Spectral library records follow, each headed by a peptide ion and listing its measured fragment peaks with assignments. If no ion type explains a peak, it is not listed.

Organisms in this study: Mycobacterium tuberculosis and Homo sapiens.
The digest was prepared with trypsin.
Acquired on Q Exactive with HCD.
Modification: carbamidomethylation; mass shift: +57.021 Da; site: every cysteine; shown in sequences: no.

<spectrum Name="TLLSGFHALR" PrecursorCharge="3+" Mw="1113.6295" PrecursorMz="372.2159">
<mz_array>110.071 120.080 157.133 173.128 175.118 185.128 187.143 201.122 209.102 215.138 248.652 288.201 322.186 350.696 359.238 394.212 450.754 496.297 643.363 700.385 787.417</mz_array>
<intensity_array>16.09 20.86 31.03 8.00 16.33 30.22 100.00 5.26 3.84 10.52 25.20 6.20 8.35 10.74 21.48 28.86 6.77 24.94 5.20 17.25 27.76</intensity_array>
<ann>"Imm-H" "Imm-F" "AL-CO internal" "LS-CO internal" "y1" "AL internal" "a2" "LS internal" "HA internal" "b2" "y4²⁺" "y2" "y5²⁺" "y6²⁺" "y3" "y7²⁺" "y8²⁺" "y4" "y5" "y6" "y7"</ann>
</spectrum>
Match confidence: almost certain, 99%

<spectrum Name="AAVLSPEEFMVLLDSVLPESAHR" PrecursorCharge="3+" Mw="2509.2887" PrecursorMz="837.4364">
<mz_array>115.087 120.081 143.081 175.119 185.165 201.123 213.159 227.102 242.150 355.234 356.144 442.265 470.245 634.252 696.341 733.319 809.424 995.528 1110.552 1223.638 1336.719 1435.786</mz_array>
<intensity_array>12.78 30.54 26.73 23.17 10.61 13.77 13.06 19.02 83.54 8.69 27.47 8.31 15.88 15.21 100.00 15.65 35.47 29.13 40.04 32.13 27.34 18.14</intensity_array>
<ann>"a2" "Imm-F" "b2" "y1" "VL-CO internal" "LS internal" "VL internal" "PE internal" "b3" "b4" "PEE internal" "b5" "y4" "PEEFM internal" "y6" "PEEFMV internal" "y7" "y9" "y10" "y11" "y12" "y13"</ann>
</spectrum>
Match confidence: almost certain, 99%